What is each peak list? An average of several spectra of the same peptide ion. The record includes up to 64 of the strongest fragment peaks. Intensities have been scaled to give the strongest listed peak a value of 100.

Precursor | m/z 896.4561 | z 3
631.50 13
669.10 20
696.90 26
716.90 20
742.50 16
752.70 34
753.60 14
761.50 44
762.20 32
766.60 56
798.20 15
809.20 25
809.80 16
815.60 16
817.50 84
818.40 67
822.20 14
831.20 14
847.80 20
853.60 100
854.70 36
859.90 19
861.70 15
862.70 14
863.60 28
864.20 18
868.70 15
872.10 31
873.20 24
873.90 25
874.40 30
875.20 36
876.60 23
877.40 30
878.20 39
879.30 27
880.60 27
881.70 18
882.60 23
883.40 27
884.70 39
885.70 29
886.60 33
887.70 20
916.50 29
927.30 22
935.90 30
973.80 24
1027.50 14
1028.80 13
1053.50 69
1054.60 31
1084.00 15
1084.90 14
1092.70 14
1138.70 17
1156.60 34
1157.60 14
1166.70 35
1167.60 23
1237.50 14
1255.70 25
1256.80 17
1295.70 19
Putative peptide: ELRDVEGVEEVHELHVWQLAGSR
How sure: near certain
PTMs: none | Monoisotopic mass: 2686.3463 Da | Intensity explained: 44% | Bond coverage: 11 of 22 | Protein: Proton-coupled zinc antiporter SLC30A1 (Slc30a1, Q62720) | Protein positions: 358-380 | Taxon: Rattus norvegicus | Order taken from the database: L2-E6, G7-E9, Q18-R23
Peak annotations: 631.50 y6, 696.90 b12^2, 716.90 y12^2, 742.50 b6, 761.50 b13^2, 766.60 y13^2, 817.50 y7, 831.20 y14^2, 853.60 y22^3, 886.60 b15^2, 916.50 y8, 935.90 b16^2, 973.80 y17^2, 1027.50 b9, 1053.50 y9, 1054.60 y9 iso1, 1156.60 b10, 1157.60 b10 iso1, 1166.70 y10, 1167.60 y10 iso1, 1255.70 b11, 1256.80 b11 iso1, 1295.70 y11

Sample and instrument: The sample analysed here came from Rattus norvegicus. Fragmentation by CID. The fragment scans are low resolution (about ±0.5 m/z).